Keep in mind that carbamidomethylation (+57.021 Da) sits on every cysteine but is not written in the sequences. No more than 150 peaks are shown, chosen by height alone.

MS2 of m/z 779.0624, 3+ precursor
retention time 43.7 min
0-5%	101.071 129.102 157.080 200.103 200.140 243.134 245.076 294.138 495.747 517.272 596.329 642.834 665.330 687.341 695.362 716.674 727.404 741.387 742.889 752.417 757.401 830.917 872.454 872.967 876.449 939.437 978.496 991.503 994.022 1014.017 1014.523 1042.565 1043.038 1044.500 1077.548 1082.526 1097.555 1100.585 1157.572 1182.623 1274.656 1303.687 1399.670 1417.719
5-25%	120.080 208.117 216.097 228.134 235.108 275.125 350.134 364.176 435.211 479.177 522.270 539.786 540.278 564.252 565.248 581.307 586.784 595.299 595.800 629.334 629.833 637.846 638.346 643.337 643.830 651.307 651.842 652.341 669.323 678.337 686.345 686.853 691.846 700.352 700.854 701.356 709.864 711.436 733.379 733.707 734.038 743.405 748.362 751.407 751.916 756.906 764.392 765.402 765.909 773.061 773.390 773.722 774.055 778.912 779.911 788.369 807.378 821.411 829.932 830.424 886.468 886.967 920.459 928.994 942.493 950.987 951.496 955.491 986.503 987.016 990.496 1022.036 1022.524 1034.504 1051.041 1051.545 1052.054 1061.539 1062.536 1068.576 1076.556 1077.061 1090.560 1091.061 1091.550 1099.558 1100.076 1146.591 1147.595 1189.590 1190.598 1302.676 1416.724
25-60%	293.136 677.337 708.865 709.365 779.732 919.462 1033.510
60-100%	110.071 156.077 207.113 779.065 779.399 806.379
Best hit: SFDEIRKNAQLNIELEAAHH
Match probability: 0.99
Alternative assignments: none
Mods: none
Chemical formula: C101H159N31O33
Monoisotopic mass: 2334.1717 Da
Share of listed intensity explained: 78%
Source protein: Nicotinamide phosphoribosyltransferase (NAMPT, P43490)
Protein positions: 472-491
Neutral mass: 2334.165 Da
Order not shown by the fragments: S1-F2
Fragment matches: 156.077 y1+ | 779.399 precursor+++ M+1 | 779.065 precursor+++ | 207.113 a2+ | 110.071 imm H | 806.379 y7+ | 779.732 precursor+++ M+2 | 1033.510 y9+ | 677.337 y6+ | 919.462 y8+ | 708.865 b12++ | 293.136 y2+ | 709.365 b12++ M+1 | 773.390 precursor-NH3+++ | 773.722 precursor-NH3+++ M+1 | 829.932 b14++ | 807.378 y7+ M+1 | 564.252 y5+ | 235.108 b2+ | 1146.591 y10+ | 435.211 y4+ | 651.842 b11++ | 1034.504 y9+ M+1 | 275.125 y2-H2O+ | 1051.545 y18++ M+1 | 595.299 b10++ | 350.134 b3+ | 765.402 b13++ | 1091.061 b19++ M+1 | 1189.590 b10+ | 1090.560 b19++ | 1051.041 y18++ | 920.459 y8+ M+1 | 773.061 precursor-H2O+++ | 652.341 b11++ M+1 | 788.369 y7-H2O+ | 479.177 b4+ | 678.337 y6+ M+1 | 700.352 b12-NH3++ | 748.362 b6+ | 1022.036 b18++ | 586.784 b10-NH3++ | 228.134 int. LN | 986.503 b17++ | 1061.539 b9+ | 643.337 b11-NH3++ | 765.909 b13++ M+1 | 951.496 b16++ M+1 | 709.864 b12++ M+2 | 1147.595 y10+ M+1 | 595.800 b10++ M+1 | 886.967 b15++ M+1 | 364.176 y3+ | 1416.724 b12+ | 950.987 b16++ | 990.496 b8+ | 208.117 a2+ M+1 | 1052.054 y18++ M+2 | 1302.676 b11+ | 1062.536 b9+ M+1 | 886.468 b15++ | 701.356 b12-NH3++ M+2 | 774.055 precursor-NH3+++ M+2 | 821.411 b14-NH3++ | 928.994 y16++ | 522.270 b9-H2O++ | 942.493 b16-NH3++ | 700.854 b12-NH3++ M+1 | 756.906 b13-NH3++ | 120.080 imm F | 1190.598 b10+ M+1 | 243.134 int. EI | 642.834 b11-H2O++ | 991.503 b8+ M+1 | 200.140 int. LN-CO | 757.401 b13-NH3++ M+1 | 1274.656 y11+ | 1044.500 b9-NH3+ | 200.103 int. AQ | 495.747 b8++ | 157.080 y1+ M+1 | 245.076 int. DE | 876.449 b7+ | 872.454 y15++ | 1303.687 b11+ M+1 | 101.071 imm Q | 1417.719 b12+ M+1 | 294.138 y2+ M+1

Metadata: The sample was sourced from Homo sapiens. Acquired with HCD fragmentation.